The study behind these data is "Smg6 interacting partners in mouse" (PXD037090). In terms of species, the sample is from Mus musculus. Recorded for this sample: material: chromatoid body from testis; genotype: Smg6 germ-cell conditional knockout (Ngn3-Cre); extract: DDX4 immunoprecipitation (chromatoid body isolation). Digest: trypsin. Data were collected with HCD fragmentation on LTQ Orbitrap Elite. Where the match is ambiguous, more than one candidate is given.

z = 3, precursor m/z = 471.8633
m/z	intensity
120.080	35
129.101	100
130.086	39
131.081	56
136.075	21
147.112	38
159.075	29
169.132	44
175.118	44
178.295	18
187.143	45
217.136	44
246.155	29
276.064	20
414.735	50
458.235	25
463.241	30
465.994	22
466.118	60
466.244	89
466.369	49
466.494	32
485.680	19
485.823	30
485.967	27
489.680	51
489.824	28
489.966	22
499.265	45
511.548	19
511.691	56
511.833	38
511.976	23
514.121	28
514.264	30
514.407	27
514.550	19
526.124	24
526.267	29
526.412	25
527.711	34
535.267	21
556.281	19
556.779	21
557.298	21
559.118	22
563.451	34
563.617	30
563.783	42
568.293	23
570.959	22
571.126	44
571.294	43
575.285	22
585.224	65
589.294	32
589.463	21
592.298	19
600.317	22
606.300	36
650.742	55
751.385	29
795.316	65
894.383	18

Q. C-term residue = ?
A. It is arginine (R).

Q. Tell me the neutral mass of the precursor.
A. 1412.568 Da, which is the difference m/z − 1.00728 multiplied by 3.

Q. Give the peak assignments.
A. y_1 175.118, y_3 463.241, y_6 795.316, y_7 894.383, y_8²⁺ 527.711, y_9²⁺ 585.224, y_10²⁺ 650.742, a_2 217.136

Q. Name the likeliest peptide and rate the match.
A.
1. IMDC[Carbamidomethyl]VGC[Carbamidomethyl]DKC[Carbamidomethyl]R: 99%

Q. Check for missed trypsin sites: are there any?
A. Cleavage was missed after K9, for a total of 1.

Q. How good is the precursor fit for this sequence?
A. The calculated m/z comes out at 471.8629, for an error of +0.8 ppm.